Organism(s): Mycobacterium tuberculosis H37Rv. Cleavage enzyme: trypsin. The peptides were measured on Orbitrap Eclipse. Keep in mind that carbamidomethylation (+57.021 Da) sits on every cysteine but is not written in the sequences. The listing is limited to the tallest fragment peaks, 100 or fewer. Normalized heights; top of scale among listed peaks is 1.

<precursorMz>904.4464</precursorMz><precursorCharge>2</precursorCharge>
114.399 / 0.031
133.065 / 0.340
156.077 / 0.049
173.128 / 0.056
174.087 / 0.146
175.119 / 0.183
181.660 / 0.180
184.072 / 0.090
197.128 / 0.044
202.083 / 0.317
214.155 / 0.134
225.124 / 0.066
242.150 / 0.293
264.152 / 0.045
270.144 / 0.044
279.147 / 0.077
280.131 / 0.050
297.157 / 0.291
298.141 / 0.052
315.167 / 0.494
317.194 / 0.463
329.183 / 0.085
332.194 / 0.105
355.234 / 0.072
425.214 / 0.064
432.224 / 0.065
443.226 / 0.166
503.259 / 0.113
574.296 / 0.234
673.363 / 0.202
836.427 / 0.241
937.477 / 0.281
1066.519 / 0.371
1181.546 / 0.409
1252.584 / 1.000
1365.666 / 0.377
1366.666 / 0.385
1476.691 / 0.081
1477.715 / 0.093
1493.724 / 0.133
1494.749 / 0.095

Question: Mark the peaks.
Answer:
mz,ion
175.119,y1
317.194,y3
432.224,y4
503.259,y5
574.296,y6
673.363,y7
836.427,y8
937.477,y9
1066.519,y10
1181.546,y11
1252.584,y12
1365.666,y13
1493.724,y14
202.083,b2
315.167,b3
443.226,b4
1476.691,y14-NH3
184.072,b2-H2O
297.157,b3-H2O
298.141,b3-NH3
425.214,b4-H2O
174.087,a2
214.155,int IQ-CO
242.150,int IQ
329.183,int SIQ
355.234,int IQI
1366.666,y13 13C

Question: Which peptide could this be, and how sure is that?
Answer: NSIQIADETYVAADAAR [high, 99%]

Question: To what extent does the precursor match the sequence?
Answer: The theoretical m/z is 904.4447, which gives an error of +1.9 ppm.